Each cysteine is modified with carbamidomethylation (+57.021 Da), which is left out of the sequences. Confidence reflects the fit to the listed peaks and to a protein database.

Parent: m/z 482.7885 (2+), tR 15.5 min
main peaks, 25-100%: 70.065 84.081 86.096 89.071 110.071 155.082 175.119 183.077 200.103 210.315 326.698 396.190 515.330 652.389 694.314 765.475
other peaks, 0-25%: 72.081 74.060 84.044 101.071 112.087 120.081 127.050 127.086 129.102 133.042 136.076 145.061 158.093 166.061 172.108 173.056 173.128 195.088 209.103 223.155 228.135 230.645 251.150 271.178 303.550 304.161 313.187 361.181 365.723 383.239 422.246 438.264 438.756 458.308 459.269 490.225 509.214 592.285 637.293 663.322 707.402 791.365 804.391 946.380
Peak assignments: 175.119 -> y1 +R, 458.308 -> y4 +GIL, 515.330 -> y5 +G, 652.389 -> y6 +H, 326.698 -> y6++, 765.475 -> y7 +I, 383.239 -> y7++, 200.103 -> b2 +AQ, 313.187 -> b3 +I, 158.093 -> y1-NH3, 271.178 -> y2-NH3, 438.756 -> y8-NH3++, 183.077 -> b2-NH3, 172.108 -> a2, 195.088 -> HG internal, 223.155 -> IH-CO internal, 228.135 -> GGI internal, 251.150 -> IH internal, 84.044 -> imm(Q-NH3), 86.096 -> imm(L/I), 101.071 -> imm(Q), 110.071 -> imm(H), 112.087 -> imm(R-NH3)
Possible peptides:
#1 AQIHGGILR, probability 99%
Modified residues: none; Calculated monoisotopic mass: 963.5614 Da; Cleavages seen: 5 of 8; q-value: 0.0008; Source protein: Basement membrane-specific heparan sulfate proteoglycan core protein (HSPG2, P98160); Organism: Homo sapiens; Observed mass: 963.562 Da; Stretches of unproven order: A1-Q2, G6-L8

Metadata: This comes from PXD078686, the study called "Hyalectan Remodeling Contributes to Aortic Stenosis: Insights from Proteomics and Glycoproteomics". Sample from Homo sapiens. Experimental condition: material: aortic valve leaflet; extract: 4 M guanidine hydrochloride extract (core matrisome), deglycosylated. Protease for the digest: trypsin. Fragmentation: HCD; instrument: Q Exactive HF.